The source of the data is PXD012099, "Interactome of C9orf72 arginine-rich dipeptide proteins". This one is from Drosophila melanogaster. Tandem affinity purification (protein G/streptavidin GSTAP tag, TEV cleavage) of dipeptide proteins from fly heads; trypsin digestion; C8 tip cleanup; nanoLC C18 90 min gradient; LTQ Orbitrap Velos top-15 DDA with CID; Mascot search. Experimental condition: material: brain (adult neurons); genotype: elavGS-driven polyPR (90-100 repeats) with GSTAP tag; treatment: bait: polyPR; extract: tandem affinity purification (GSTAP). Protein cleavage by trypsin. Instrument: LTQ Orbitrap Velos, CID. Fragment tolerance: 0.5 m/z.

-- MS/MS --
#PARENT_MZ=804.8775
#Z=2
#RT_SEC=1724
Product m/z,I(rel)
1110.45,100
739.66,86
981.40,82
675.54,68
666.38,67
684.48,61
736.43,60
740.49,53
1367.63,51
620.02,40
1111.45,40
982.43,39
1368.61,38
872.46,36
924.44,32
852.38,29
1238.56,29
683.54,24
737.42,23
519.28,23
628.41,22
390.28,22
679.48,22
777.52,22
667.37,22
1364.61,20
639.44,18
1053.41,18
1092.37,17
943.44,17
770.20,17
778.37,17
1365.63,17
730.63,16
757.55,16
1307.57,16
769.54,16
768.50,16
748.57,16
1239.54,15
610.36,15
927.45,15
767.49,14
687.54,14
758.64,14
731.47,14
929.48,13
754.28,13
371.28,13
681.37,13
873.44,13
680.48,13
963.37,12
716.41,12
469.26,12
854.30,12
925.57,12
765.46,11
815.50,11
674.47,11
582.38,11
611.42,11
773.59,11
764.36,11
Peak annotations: 390.28 is y3 +NTR, 519.28 is y4 +E, 666.38 is y5 +F, 852.38 is y6 +E(cam), 981.40 is y7 +E, 1110.45 is y8 +E, 1238.56 is y9 +K, 620.02 is y9 2+, 1367.63 is y10 +E, 684.48 is y10 2+, 748.57 is y11 2+ +Q, 371.28 is b3 +IQE, 628.41 is b5 +KE, 943.44 is b7 +EE(cam), 610.36 is b5-H2O, 667.37 is y5 isotope, 982.43 is y7 isotope, 1111.45 is y8 isotope, 1239.54 is y9 isotope, 1368.61 is y10 isotope
Top candidate: IQEKEEE(cam)FENTR, 0.85
Modifications: carbamidomethylation on E7
Chemical formula: C67H105N19O27
Precursor error: -1.4 ppm
Intensity explained: 45%
Bond coverage: 9 of 11
Observed mass: 1607.740 Da
Order not shown by the fragments: N10-R12